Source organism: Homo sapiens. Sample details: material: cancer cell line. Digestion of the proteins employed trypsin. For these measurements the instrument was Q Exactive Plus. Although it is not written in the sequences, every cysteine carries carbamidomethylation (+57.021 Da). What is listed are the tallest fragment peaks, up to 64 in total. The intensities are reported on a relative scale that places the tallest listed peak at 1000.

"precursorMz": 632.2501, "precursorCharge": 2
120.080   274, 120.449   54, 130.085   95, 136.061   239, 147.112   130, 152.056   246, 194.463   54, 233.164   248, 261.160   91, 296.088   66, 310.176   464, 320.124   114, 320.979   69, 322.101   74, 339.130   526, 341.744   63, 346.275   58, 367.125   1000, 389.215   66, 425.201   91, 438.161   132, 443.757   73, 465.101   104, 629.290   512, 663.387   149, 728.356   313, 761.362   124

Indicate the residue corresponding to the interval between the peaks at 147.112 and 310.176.
The spacing of 163.064 matches tyrosine (Y), whose residue mass is 163.063.

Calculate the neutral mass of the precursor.
1262.486 Da = 2 × (m/z − 1.00728).

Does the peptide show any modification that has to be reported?
Yes, list cyclisation to pyroglutamate on the N-terminus and phosphorylation on S3.

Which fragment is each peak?
y1 at 147.112, y2 at 310.176, y3 at 425.201, y5 at 629.290, y6 at 728.356, b4 at 465.101, y1-NH3 at 130.085, b3-H3PO4 at 296.088, b4-H3PO4 at 367.125, b5-H3PO4 at 438.161, internal GFD at 320.124, immonium F at 120.080

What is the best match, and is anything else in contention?
[Gln->pyro-Glu]-QDS[Phospho]AAVGFDYK
Confidence: 0.99

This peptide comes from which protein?
Src substrate cortactin (CTTN, Q14247), residues 280 to 290.